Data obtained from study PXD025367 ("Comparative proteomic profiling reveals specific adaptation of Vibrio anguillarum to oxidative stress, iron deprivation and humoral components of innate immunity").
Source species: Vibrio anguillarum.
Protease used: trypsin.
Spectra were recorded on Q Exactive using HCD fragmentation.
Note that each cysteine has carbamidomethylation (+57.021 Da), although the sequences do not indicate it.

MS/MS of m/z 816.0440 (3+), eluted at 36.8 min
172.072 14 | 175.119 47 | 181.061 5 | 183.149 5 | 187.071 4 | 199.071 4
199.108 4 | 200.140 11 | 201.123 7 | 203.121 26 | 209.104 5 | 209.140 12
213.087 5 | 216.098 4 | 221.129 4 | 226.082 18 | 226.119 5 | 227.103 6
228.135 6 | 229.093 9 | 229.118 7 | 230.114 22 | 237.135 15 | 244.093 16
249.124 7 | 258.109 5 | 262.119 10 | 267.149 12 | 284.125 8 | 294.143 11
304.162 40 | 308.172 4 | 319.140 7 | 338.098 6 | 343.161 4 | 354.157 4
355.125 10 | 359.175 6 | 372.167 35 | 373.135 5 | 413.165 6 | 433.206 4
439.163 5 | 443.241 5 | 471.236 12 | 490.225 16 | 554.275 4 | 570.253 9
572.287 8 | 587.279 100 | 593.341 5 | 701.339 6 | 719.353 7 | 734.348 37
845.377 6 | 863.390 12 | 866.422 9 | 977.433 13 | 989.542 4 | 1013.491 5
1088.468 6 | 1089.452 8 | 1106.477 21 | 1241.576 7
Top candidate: YAHVTFFFNGGVENEFPGEER
Probability correct: 99%
Molecular formula: C113H152N28O34
Share of listed intensity explained: 81%
Bond coverage: 16 of 20
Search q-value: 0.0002
Stretches of unproven order: Y1-H3, N9-G11
Fragment assignments:
587.28  y5+
175.12  y1+
304.16  y2+
734.35  y6+
372.17  b3+
1106.48  y9+
226.08  int EN-H2O
490.23  y4+
244.09  int EN
237.14  int HV
172.07  int NG
977.43  y8+
209.14  int HV-CO
863.39  y7+
471.24  b4+
294.14  y5++
262.12  int FN
355.13  int ENE-H2O
866.42  b7+
229.09  int NGG
570.25  y5-NH3+
1089.45  y9-NH3+
572.29  b5+
284.13  int PGE
719.35  b6+
249.12  int TF
201.12  int VT
229.12  int VE
1241.58  b11+
319.14  int FNG
1088.47  y9-H2O+
701.34  b6-H2O+
413.17  int PGEE
845.38  y7-H2O+
443.24  a4+
209.10  int AH
1013.49  b8+
373.14  int ENE
308.17  int AHV
221.13  int TF-CO
216.10  int EN-CO
187.07  int GE
433.21  y3+
554.28  b5-H2O+
354.16  b3-H2O+
343.16  int VEN